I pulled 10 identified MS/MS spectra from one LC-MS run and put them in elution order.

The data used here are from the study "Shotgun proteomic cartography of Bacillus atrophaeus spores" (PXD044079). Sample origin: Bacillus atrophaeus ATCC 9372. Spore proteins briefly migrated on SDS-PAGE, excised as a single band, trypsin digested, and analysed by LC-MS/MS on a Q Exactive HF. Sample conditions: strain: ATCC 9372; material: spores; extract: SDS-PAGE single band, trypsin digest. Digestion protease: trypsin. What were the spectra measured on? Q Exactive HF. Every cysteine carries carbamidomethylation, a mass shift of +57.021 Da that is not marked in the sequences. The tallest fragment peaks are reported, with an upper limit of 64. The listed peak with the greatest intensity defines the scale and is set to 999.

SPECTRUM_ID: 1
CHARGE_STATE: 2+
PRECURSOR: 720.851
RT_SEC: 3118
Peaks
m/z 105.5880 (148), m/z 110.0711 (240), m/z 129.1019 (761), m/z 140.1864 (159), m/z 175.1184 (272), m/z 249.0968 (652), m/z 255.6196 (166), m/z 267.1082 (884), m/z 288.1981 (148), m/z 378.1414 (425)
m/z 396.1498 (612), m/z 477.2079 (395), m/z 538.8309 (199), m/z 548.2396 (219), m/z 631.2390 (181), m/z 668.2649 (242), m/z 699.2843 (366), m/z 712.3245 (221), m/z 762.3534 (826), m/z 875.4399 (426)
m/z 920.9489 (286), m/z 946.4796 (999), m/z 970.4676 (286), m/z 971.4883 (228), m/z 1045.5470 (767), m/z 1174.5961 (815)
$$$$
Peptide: EHEVAISEEELR
Match probability: 0.99
Molecular formula: C60H97N17O24
Species: Bacillus atrophaeus
Fragment ions:
immonium H: 110.0711
y1: 175.1184
b2-H2O: 249.0968
b2: 267.1082
y2: 288.1981
b3-H2O: 378.1414
b3: 396.1498
b4-H2O: 477.2079
b5-H2O: 548.2396
precursor-NH3²⁺: 712.3245
y6: 762.3534
y7: 875.4399
y8: 946.4796
y9: 1045.5470
y10: 1174.5961

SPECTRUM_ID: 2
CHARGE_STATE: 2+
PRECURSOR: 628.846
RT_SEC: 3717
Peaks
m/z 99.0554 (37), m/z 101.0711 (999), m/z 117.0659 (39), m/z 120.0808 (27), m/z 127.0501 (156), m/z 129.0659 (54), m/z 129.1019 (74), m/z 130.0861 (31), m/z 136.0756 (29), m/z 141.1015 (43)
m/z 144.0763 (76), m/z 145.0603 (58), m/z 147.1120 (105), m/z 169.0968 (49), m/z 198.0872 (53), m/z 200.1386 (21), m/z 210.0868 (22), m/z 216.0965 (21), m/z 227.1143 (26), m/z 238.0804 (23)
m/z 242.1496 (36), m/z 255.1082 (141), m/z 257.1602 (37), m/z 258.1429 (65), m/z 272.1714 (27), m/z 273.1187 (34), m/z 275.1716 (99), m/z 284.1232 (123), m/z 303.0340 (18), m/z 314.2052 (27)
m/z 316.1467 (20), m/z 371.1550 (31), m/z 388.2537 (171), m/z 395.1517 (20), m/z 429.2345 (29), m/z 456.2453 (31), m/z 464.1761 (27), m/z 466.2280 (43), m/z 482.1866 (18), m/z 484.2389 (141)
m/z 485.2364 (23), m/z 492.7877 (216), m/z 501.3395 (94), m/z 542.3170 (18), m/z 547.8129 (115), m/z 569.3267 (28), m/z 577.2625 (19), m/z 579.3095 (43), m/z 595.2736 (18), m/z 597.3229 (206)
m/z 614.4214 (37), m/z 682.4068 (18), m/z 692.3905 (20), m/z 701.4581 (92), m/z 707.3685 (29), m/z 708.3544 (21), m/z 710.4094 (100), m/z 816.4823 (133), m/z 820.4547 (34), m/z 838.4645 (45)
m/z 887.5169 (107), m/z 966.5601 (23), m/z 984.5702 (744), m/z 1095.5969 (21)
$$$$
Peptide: GSQPADSLIIQK
Match probability: 0.99
Molecular formula: C54H93N15O19
Species: Bacillus atrophaeus
Fragment ions:
immonium Q: 101.0711
a2: 117.0659
b2-H2O: 127.0501
y1-H2O: 129.1019
y1-NH3: 130.0861
int(PA-CO): 141.1015
b2: 145.0603
y1: 147.1120
int(PA): 169.0968
int(SQ-H2O): 198.0872
int(SQ): 216.0965
int(IQ): 242.1496
b3-H2O: 255.1082
y2-H2O: 257.1602
y2-NH3: 258.1429
b3: 273.1187
y2: 275.1716
int(PAD): 284.1232
int(SLI): 314.2052
int(DSL): 316.1467
int(PADS): 371.1550
y3: 388.2537
int(DSLI): 429.2345
int(PADSL): 484.2389
y9²⁺: 492.7877
y4: 501.3395
y10-H2O²⁺: 547.8129
int(PADSLI): 597.3229
y5: 614.4214
y6: 701.4581
y7: 816.4823
y8: 887.5169
y9-H2O: 966.5601
y9: 984.5702
y10-NH3: 1095.5969

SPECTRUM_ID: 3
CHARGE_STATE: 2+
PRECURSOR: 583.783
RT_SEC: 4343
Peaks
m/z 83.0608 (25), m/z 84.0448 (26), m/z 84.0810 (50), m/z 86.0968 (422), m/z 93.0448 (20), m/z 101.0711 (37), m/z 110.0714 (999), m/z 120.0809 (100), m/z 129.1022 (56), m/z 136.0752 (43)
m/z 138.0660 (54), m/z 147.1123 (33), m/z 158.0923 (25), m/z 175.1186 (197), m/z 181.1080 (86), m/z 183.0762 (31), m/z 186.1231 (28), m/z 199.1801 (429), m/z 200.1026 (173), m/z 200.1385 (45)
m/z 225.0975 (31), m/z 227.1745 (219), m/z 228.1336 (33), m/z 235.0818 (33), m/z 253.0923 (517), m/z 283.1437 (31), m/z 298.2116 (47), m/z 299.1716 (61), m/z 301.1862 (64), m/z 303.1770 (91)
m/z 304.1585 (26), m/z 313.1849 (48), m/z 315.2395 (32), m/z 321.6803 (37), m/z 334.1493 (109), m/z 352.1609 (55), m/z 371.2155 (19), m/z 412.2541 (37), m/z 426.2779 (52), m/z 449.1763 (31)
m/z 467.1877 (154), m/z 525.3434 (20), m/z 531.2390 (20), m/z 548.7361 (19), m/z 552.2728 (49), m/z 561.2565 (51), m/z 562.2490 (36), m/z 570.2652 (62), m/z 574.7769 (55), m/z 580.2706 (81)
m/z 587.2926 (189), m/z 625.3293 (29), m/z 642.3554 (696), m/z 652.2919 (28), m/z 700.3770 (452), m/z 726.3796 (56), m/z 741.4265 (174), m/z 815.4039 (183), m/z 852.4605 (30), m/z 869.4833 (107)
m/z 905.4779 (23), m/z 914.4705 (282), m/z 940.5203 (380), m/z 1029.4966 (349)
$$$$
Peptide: HDVDLPWER
Match probability: 0.99
Molecular formula: C52H75N15O16
Species: Bacillus atrophaeus
Fragment ions:
immonium E-H2O: 84.0448
immonium L/I: 86.0968
immonium H: 110.0714
y1-NH3: 158.0923
y1: 175.1186
a2: 225.0975
b2-H2O: 235.0818
b2: 253.0923
y2: 304.1585
b3-H2O: 334.1493
b3: 352.1609
b4-H2O: 449.1763
b4: 467.1877
a5: 552.2728
y4-NH3: 570.2652
precursor-H2O²⁺: 574.7769
b5: 580.2706
y4: 587.2926
y5: 700.3770
y6: 815.4039
y7: 914.4705
y8: 1029.4966

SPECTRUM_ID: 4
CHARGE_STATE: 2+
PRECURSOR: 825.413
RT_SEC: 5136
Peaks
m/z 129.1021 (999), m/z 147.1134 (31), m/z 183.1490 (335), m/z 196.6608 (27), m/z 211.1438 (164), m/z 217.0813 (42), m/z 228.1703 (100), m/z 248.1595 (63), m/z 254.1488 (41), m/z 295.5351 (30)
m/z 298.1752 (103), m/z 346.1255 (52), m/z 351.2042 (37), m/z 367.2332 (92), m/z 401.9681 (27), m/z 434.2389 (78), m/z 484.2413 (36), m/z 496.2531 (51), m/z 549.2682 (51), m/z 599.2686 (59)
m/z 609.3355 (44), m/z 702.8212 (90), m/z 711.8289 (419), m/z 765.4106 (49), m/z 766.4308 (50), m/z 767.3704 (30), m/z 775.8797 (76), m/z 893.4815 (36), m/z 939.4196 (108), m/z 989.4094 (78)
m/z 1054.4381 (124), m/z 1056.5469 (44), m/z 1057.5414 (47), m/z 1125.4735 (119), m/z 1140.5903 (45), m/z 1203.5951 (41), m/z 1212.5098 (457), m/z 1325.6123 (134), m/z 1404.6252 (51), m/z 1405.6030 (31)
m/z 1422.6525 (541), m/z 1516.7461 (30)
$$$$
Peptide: VKPLSADDFQDWTK
Match probability: 0.99
Molecular formula: C75H112N18O24
Species: Bacillus atrophaeus
Fragment ions:
y1-H2O: 129.1021
y1: 147.1134
b2-NH3: 211.1438
b2: 228.1703
y2: 248.1595
int(PLS): 298.1752
y3: 434.2389
int(PLSAD): 484.2413
y4: 549.2682
int(PLSADD): 599.2686
y12-H2O²⁺: 702.8212
y12²⁺: 711.8289
y13-NH3²⁺: 767.3704
y13²⁺: 775.8797
y7: 939.4196
y8: 1054.4381
y9: 1125.4735
y10: 1212.5098
y11: 1325.6123
y12-H2O: 1404.6252
y12-NH3: 1405.6030
y12: 1422.6525
Apparently also in the isolation window: SEEVM(+15.99)YQGVLSYAR (2+), giving b2 217.0813, b3 346.1255, y4 496.2531, y5 609.3355, y8 893.4815, y9 1056.5469

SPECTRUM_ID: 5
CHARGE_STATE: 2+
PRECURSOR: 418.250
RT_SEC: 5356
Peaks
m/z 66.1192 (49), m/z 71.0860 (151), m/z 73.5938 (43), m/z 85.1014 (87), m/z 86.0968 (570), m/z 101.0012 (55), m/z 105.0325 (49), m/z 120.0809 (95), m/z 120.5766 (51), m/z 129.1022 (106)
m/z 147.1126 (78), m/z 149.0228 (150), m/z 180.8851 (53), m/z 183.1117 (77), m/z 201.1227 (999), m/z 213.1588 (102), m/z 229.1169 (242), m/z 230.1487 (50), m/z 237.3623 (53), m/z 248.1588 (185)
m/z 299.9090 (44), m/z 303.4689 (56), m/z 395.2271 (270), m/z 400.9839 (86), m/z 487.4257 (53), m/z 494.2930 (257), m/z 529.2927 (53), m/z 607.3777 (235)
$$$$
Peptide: DLIVFTK
Match probability: 0.99
Molecular formula: C40H66N8O11
Species: Bacillus atrophaeus
Fragment ions:
immonium L/I: 86.0968
immonium F: 120.0809
y1-H2O: 129.1022
y1: 147.1126
a2: 201.1227
int(IV): 213.1588
b2: 229.1169
y2-H2O: 230.1487
y2: 248.1588
y3: 395.2271
y4: 494.2930
y5: 607.3777

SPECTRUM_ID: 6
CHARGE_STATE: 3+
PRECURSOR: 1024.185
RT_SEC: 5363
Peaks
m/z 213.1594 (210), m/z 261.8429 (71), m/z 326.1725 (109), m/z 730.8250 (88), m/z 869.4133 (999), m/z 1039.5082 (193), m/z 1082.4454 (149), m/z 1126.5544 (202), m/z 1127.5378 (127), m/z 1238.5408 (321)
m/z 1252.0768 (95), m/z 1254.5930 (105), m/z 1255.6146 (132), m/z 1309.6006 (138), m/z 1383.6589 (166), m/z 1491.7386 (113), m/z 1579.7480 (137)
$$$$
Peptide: LVLTADEKGKDYGTPVEQSGIPAEYSFR
Match probability: 0.90
Molecular formula: C137H212N34O46
Species: Bacillus atrophaeus
Fragment ions:
b2: 213.1594
int(PVE): 326.1725
y7: 869.4133
y9: 1039.5082
y10: 1126.5544
y11: 1254.5930
y12: 1383.6589
y14: 1579.7480

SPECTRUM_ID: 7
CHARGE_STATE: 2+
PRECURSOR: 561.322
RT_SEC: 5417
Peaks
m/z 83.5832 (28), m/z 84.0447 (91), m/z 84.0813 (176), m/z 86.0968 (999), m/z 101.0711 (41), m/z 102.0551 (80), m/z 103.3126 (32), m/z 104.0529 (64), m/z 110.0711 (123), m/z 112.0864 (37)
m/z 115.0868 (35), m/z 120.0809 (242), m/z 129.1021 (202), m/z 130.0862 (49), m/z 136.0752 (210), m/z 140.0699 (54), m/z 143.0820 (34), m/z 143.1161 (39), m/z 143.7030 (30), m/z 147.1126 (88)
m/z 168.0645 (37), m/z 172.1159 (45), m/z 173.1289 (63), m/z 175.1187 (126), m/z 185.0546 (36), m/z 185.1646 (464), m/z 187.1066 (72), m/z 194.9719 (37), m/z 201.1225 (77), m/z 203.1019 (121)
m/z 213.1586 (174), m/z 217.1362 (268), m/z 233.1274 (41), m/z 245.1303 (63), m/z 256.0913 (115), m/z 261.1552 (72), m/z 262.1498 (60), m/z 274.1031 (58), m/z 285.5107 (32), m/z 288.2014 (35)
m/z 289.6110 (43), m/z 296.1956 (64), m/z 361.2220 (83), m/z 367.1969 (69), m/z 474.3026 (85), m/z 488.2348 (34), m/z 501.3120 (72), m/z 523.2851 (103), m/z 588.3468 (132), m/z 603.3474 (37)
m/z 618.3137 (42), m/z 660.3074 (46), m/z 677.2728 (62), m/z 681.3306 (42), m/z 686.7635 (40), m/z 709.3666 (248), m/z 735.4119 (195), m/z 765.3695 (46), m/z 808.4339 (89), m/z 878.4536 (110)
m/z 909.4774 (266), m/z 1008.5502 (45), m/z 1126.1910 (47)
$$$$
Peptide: IVTVWGVGYK
Match probability: 0.99
Molecular formula: C55H84N12O13
Species: Bacillus atrophaeus
Fragment ions:
immonium K-NH3: 84.0813
immonium L/I: 86.0968
y1-H2O: 129.1021
y1-NH3: 130.0862
immonium Y: 136.0752
y1: 147.1126
int(VT-CO): 173.1289
a2: 185.1646
int(VT): 201.1225
b2: 213.1586
y5²⁺: 262.1498
b3-H2O: 296.1956
y3: 367.1969
y5: 523.2851
y6: 709.3666
y7: 808.4339
y8: 909.4774
y9: 1008.5502

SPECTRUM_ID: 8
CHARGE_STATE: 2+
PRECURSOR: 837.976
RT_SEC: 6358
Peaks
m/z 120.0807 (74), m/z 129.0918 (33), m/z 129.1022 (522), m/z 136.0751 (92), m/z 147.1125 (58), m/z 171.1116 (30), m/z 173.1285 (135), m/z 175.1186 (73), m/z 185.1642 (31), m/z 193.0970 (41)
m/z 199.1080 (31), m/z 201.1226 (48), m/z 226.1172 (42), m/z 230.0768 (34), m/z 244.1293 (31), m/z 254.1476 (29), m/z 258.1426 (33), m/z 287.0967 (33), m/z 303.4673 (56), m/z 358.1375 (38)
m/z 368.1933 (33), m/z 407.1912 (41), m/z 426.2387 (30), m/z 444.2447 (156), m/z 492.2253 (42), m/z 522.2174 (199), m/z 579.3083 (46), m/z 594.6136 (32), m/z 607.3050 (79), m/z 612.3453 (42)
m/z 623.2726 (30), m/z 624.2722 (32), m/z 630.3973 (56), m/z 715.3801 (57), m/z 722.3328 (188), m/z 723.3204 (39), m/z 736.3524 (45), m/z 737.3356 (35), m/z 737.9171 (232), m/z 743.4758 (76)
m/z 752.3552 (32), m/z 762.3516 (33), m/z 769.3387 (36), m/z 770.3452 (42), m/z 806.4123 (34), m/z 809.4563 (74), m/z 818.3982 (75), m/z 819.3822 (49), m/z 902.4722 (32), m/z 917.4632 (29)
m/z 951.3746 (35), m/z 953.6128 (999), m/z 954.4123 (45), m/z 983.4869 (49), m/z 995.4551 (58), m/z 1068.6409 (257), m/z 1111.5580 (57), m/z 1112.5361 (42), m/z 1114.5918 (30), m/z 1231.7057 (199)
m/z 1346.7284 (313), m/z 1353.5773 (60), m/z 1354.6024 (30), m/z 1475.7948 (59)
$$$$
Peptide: SIKDYDPILATVIAR
Match probability: 0.99
Molecular formula: C76H127N19O23
Species: Bacillus atrophaeus
Fragment ions:
immonium Y: 136.0751
a2: 173.1285
y1: 175.1186
b2: 201.1226
int(KD): 244.1293
int(KDY): 407.1912
b4-H2O: 426.2387
b4: 444.2447
int(KDYD): 522.2174
a5: 579.3083
b5: 607.3050
y6: 630.3973
b6: 722.3328
y13²⁺: 737.9171
y7: 743.4758
b7: 819.3822
y9: 953.6128
y10: 1068.6409
y11: 1231.7057
y12: 1346.7284

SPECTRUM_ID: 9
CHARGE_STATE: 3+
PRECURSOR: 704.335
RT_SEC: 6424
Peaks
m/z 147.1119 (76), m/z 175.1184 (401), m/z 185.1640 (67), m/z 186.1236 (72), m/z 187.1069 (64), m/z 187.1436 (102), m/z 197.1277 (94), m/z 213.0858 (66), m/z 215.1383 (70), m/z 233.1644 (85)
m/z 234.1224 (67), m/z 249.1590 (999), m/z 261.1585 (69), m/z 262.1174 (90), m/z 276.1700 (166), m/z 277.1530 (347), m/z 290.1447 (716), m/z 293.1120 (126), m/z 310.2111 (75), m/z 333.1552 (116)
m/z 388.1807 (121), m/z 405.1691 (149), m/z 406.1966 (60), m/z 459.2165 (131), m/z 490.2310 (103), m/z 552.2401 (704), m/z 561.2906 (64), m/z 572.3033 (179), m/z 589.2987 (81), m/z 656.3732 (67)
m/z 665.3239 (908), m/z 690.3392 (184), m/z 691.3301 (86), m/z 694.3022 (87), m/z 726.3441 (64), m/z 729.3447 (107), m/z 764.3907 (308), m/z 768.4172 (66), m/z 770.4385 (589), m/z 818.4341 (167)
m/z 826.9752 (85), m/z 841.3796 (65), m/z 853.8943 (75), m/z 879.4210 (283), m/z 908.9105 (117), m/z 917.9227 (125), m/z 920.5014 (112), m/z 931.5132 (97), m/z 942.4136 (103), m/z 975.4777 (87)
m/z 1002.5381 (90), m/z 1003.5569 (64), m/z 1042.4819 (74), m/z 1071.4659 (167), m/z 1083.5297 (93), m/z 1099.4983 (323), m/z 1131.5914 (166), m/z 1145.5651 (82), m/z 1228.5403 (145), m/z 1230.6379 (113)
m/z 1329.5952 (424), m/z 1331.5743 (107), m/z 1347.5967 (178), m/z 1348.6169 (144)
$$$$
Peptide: LYETFKTEGYDVLFDDR
Match probability: 0.99
Molecular formula: C97H139N21O32
Species: Bacillus atrophaeus
Fragment ions:
y1: 175.1184
int(LF-CO): 233.1644
a2: 249.1590
int(LF): 261.1585
int(FK): 276.1700
b2: 277.1530
y2: 290.1447
int(YE): 293.1120
b3-H2O: 388.1807
y3: 405.1691
b3: 406.1966
y4: 552.2401
y5: 665.3239
y12²⁺: 729.3447
y6: 764.3907
y7: 879.4210
y15-H2O²⁺: 908.9105
y15²⁺: 917.9227
y8: 1042.4819
y9: 1099.4983
y10: 1228.5403
y11: 1329.5952
b11: 1347.5967

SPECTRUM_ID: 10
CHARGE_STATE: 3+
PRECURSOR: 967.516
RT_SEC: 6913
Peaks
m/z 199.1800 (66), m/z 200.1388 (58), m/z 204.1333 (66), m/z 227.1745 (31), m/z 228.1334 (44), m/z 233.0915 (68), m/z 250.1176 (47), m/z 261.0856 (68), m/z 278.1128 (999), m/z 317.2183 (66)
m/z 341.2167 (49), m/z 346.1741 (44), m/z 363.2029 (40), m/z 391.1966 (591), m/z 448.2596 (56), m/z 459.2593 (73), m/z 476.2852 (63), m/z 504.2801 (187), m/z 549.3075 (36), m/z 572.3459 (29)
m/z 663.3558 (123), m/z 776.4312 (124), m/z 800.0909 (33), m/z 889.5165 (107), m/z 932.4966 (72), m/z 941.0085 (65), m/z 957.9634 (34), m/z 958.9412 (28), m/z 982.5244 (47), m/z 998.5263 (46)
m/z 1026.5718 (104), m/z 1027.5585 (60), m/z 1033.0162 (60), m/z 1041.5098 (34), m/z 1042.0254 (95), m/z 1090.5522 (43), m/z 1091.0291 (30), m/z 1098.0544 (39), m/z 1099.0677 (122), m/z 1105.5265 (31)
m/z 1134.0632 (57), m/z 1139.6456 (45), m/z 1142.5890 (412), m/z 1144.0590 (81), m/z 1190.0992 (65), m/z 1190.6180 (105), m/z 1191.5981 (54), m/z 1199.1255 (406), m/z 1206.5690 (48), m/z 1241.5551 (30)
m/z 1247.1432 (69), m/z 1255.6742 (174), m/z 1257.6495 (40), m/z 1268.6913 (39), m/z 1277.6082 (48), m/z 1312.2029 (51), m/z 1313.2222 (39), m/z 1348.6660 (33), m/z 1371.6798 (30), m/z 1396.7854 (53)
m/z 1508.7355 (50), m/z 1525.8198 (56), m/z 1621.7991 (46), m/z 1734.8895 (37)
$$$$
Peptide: YNIILSNSDQNLEKELHLLNTMLGK
Match probability: 0.99
Molecular formula: C127H210N34O41S
Species: Bacillus atrophaeus
Fragment ions:
int(II-CO): 199.1800
int(NI-CO): 200.1388
y2: 204.1333
int(II): 227.1745
int(NI): 228.1334
a2: 250.1176
b2-NH3: 261.0856
b2: 278.1128
y3: 317.2183
int(NII): 341.2167
a3: 363.2029
b3: 391.1966
y4: 448.2596
a4: 476.2852
b4: 504.2801
y5: 549.3075
y6: 663.3558
y7: 776.4312
y8: 889.5165
y16-NH3²⁺: 932.4966
y16²⁺: 941.0085
y17²⁺: 998.5263
y9: 1026.5718
y19-NH3²⁺: 1090.5522
y19²⁺: 1099.0677
y20-NH3²⁺: 1134.0632
y10: 1139.6456
y20²⁺: 1142.5890
y21-H2O²⁺: 1190.0992
y21-NH3²⁺: 1190.6180
y21²⁺: 1199.1255
y22-NH3²⁺: 1247.1432
y22²⁺: 1255.6742
y11: 1268.6913
y23²⁺: 1312.2029
y12: 1396.7854
y13: 1525.8198